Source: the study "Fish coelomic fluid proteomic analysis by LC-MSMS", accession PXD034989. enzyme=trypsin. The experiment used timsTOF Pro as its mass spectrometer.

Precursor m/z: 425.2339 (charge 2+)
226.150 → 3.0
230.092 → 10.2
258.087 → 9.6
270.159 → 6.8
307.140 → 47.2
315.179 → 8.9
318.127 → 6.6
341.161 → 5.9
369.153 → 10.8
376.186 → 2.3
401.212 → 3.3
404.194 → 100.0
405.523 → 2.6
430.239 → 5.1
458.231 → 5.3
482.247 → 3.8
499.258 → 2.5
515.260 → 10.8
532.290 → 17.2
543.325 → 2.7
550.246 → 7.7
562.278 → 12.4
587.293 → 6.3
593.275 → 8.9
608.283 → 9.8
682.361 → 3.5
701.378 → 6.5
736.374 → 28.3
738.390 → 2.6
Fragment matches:
307.14 y2 +C(cam)K
404.19 y3 +P
532.29 y4 +K
736.37 y6 +GF
543.33 b5
515.26 y4-NH3
230.09 int(PC(cam)-CO)
258.09 int(PC(cam))
430.24 int(GFKP)
Matches:
#1 LGFKPC(cam)K (fairly confident)
PTMs: carbamidomethylation on C6
Theoretical neutral mass: 848.4578 Da
Precursor error: -5.4 ppm
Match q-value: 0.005
Measured neutral mass: 848.453 Da
Stretches of unproven order: G2-F3, C6-K7